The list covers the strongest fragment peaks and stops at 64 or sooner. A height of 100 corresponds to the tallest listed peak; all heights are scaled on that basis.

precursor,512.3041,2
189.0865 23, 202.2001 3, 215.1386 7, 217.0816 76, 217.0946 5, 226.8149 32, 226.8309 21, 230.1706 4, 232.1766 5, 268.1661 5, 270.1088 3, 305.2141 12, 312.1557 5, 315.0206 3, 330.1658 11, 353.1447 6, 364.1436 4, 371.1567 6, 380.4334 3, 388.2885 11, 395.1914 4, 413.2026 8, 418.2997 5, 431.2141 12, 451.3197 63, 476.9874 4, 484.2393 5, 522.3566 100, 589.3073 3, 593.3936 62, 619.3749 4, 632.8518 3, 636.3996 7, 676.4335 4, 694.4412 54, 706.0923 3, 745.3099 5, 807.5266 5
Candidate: SEITAAK(tmtpro)
P(correct): 99%
Chemical formula: C38[13C]7H79N9[15N]2O15 | Theoretical neutral mass: 1022.5933 Da | Error: +0.4 ppm | Explained intensity: 75% | Cleavages seen: 5 of 6 | Source protein: Uncharacterized protein (Bd0161, Q6MRC7) | Protein positions: 84-90 | Measured neutral mass: 1022.594 Da | Order taken from the database: S1-E2
What each peak is: 451.32 y1, 522.36 y2, 593.39 y3, 694.44 y4, 807.53 y5, 217.08 b2, 330.17 b3, 431.21 b4, 676.43 y4-H2O, 312.16 b3-H2O, 413.20 b4-H2O, 484.24 b5-H2O, 189.09 a2, 215.14 int(IT), 305.21 whole tag

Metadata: Digest: trypsin. Measurements were performed with Orbitrap Fusion Lumos as the instrument.